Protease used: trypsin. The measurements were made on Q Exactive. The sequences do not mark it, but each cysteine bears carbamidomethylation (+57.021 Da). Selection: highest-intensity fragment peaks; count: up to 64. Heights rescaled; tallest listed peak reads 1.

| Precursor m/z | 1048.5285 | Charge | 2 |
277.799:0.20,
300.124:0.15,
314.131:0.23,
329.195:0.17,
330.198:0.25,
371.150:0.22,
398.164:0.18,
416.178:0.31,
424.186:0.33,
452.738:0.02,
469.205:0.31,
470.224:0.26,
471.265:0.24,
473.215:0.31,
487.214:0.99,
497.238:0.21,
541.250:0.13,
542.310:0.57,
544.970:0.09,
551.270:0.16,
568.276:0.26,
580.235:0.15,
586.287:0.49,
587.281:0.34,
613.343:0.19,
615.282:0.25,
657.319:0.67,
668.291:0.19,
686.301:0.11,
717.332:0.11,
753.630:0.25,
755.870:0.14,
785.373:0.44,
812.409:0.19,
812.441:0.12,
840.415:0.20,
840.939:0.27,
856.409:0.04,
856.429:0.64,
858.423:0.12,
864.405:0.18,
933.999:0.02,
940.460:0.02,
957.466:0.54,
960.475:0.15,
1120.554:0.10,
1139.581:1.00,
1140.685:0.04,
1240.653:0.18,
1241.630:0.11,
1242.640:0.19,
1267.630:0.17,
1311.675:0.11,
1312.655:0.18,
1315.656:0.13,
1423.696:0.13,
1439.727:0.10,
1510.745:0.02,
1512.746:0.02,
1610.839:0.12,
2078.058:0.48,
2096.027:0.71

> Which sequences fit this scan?
AGSEAAVAQATPTEQAAAAAPGR
Est. probability: 0.99
Close rivals: none

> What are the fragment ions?
- y3+, 329.195
- b5-H2O+, 398.164
- b5+, 416.178
- b6-H2O+, 469.205
- y5+, 471.265
- b6+, 487.214
- y6+, 542.310
- b7-H2O+, 568.276
- b7+, 586.287
- y7+, 613.343
- b8+, 657.319
- y16++, 755.870
- b9+, 785.373
- y9+, 812.441
- y18++, 840.939
- b10+, 856.409
- b11+, 957.466
- y12+, 1139.581
- y14+, 1311.675
- y15+, 1439.727
- y16+, 1510.745
- parent+, 2096.027